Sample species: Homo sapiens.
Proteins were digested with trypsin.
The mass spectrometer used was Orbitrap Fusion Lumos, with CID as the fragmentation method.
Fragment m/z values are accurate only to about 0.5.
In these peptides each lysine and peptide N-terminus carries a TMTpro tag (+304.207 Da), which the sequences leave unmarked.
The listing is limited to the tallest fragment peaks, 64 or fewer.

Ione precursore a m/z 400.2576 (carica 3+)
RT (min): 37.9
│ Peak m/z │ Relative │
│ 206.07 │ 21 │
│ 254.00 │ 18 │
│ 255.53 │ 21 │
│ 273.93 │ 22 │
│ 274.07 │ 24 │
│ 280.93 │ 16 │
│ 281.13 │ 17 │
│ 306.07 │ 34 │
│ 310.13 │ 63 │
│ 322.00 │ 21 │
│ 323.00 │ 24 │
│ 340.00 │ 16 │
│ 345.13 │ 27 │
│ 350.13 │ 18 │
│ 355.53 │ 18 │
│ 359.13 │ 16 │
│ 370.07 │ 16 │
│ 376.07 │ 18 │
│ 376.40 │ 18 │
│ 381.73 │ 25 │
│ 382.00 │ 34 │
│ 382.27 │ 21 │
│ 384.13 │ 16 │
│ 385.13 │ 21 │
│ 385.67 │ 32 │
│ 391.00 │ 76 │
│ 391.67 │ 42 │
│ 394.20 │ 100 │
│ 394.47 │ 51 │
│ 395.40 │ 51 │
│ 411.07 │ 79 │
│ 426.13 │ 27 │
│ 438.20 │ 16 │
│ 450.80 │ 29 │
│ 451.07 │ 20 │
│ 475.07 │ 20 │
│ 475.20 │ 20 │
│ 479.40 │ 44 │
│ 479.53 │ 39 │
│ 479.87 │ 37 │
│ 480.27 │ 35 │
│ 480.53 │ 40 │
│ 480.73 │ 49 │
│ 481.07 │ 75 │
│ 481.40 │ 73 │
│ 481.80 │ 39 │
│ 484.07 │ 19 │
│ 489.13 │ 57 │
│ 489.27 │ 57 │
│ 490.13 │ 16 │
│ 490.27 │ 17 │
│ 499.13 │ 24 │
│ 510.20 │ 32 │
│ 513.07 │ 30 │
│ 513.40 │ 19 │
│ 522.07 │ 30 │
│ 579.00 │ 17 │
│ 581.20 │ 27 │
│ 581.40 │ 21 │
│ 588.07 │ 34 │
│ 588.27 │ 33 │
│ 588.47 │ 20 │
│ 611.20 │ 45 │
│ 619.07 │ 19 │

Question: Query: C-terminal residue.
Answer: Arginine, i.e. R.

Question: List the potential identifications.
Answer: ALVTVHVR, 99%

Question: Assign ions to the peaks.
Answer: 274.07 -> y2, 411.07 -> y3, 510.20 -> y4, 255.53 -> y4^2+, 611.20 -> y5, 306.07 -> y5^2+, 355.53 -> y6^2+, 376.07 -> b1, 489.13 -> b2, 588.27 -> b3, 345.13 -> b4^2+, 394.20 -> p-18^3+